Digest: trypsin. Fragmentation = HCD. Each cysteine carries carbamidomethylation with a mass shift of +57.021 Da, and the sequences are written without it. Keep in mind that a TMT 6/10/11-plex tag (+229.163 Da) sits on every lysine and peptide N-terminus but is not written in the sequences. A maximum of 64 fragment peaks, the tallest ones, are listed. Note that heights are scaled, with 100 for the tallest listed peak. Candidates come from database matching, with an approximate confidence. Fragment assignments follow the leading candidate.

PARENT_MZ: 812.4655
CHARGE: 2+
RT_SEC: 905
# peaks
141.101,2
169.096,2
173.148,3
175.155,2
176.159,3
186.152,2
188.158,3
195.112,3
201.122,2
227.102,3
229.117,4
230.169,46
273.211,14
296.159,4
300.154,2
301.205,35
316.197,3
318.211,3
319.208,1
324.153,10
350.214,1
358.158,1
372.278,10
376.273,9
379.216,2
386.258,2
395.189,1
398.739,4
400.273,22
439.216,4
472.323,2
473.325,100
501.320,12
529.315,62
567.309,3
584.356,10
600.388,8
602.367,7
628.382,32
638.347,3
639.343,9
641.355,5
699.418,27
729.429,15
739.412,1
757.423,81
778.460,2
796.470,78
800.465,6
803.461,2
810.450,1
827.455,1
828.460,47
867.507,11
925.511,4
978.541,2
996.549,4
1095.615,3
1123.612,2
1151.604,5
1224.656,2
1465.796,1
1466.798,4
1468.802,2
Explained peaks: 473.325 = y2 | 757.423 = b5 | 796.470 = y5 | 529.315 = b3 | 828.460 = b6 | 230.169 = cleaved tag | 301.205 = b1 | 628.382 = b4 | 699.418 = y4 | 400.273 = b2 | 729.429 = a5 | 273.211 = a1 | 501.320 = a3 | 867.507 = y6 | 324.153 = internal PPE | 372.278 = a2 | 584.356 = y3-H2O | 376.273 = y1 | 600.388 = a4 | 602.367 = y3 | 800.465 = a6 | 1151.604 = b9 | 996.549 = y7 | 229.117 = internal VE | 398.739 = y5^2 | 925.511 = b7 | 195.112 = internal PP | 227.102 = internal PE | 1095.615 = y8 | 1224.656 = y9 | 169.096 = internal AP | 978.541 = y7-H2O | 778.460 = y5-H2O | 201.122 = internal VE-CO | 1123.612 = a9 | 300.154 = internal VEA | 803.461 = prec-H2O^2 | 141.101 = internal AP-CO | 739.412 = b5-H2O | 395.189 = internal EAPP | 358.158 = internal EVE | 810.450 = b6-H2O
Sequences that fit:
#1 AVEVEAPPEPK (firm)
Molecular formula: C68[13C]8H124N14[15N]2O22 | Error: -7.4 ppm | Backbone bonds with an ion: 10 of 10 | Precursor neutral mass: 1622.916 Da